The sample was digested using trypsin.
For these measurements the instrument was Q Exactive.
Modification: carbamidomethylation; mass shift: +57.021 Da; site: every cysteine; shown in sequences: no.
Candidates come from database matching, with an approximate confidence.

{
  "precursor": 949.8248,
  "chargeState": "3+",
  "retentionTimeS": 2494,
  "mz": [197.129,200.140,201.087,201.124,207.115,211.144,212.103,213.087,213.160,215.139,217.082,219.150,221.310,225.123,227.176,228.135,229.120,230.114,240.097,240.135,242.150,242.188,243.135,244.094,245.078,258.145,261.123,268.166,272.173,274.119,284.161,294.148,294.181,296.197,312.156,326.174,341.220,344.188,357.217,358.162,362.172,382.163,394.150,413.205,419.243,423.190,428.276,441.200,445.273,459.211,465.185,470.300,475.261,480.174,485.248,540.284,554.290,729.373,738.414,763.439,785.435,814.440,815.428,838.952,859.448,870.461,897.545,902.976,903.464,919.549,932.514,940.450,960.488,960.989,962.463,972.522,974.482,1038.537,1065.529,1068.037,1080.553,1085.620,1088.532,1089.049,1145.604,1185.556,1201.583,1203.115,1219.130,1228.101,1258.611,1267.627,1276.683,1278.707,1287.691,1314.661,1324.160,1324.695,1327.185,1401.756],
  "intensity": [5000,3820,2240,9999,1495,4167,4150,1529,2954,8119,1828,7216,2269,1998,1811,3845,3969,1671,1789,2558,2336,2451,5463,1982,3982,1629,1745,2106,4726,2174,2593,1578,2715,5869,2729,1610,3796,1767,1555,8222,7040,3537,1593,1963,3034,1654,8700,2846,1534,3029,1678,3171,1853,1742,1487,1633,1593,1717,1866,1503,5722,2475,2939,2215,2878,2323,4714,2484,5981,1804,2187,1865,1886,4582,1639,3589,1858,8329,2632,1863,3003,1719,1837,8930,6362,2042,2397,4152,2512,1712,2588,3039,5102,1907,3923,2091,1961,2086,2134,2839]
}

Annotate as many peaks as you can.
* 201.124 = b2
* 1089.049 = y19^2
* 428.276 = y3
* 1038.537 = y18^2
* 358.162 = internal LED
* 1145.604 = y20^2
* 296.197 = b3-H2O
* 785.435 = y6
* 1203.115 = y21^2
* 1267.627 = y22^2
* 459.211 = internal TLED
* 1080.553 = y19-NH3^2
* 1258.611 = y22-H2O^2
* 240.135 = internal TGV-H2O
* 902.976 = y15^2
* 1201.583 = y10
* 1314.661 = y11
* 1324.160 = y23^2
* 960.488 = y16^2
* 940.450 = y8-NH3
* 1088.532 = y9
* 540.284 = y4-NH3
* 258.145 = internal TGV
* 326.174 = internal VEP

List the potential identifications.
VTLEDLTGVDEIFTILMGDEVEPRR
Confidence: very strong

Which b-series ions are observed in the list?
b2.

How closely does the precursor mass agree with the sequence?
The deviation from the calculated m/z of 949.8197 is +5.4 ppm.

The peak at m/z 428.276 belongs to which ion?
The ion at m/z 428.276 is y3, corresponding to the last 3 residues (PRR), charge 1+.